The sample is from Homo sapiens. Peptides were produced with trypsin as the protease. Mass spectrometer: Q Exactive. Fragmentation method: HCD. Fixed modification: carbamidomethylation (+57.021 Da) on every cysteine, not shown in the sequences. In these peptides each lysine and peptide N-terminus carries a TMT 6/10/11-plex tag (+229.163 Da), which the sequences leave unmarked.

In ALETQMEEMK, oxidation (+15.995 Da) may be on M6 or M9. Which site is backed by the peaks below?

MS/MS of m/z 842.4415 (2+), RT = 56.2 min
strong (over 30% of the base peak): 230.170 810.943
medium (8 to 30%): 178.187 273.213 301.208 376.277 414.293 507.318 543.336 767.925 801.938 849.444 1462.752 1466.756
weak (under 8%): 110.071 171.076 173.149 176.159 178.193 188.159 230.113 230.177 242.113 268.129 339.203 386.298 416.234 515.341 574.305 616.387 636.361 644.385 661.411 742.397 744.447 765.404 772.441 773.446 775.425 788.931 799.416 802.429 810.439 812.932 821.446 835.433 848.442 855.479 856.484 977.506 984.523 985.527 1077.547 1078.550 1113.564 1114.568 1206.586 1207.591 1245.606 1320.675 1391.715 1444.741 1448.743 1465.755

Ion evidence (y2 at 507.318, y3 at 636.361 and y4 at 765.404) fits M6, not M9. The modification sits at M6, so the peptide is ALETQM(ox)EEMK.

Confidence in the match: very high, 99%
Assigned peaks: 230.170 -> cleaved tag, 273.213 -> a1, 301.208 -> b1, 376.277 -> y1, 386.298 -> a2, 414.293 -> b2, 507.318 -> y2, 515.341 -> a3, 543.336 -> b3, 616.387 -> a4, 636.361 -> y3, 644.385 -> b4, 744.447 -> a5, 765.404 -> y4, 772.441 -> b5, 810.439 -> precursor-CH4SO++, 848.442 -> y5-CH4SO, 855.479 -> b6-CH4SO, 856.484 -> b6-CH4SO M+1, 984.523 -> b7-CH4SO, 1077.547 -> y7-CH4SO, 1113.564 -> b8-CH4SO, 1206.586 -> y8-CH4SO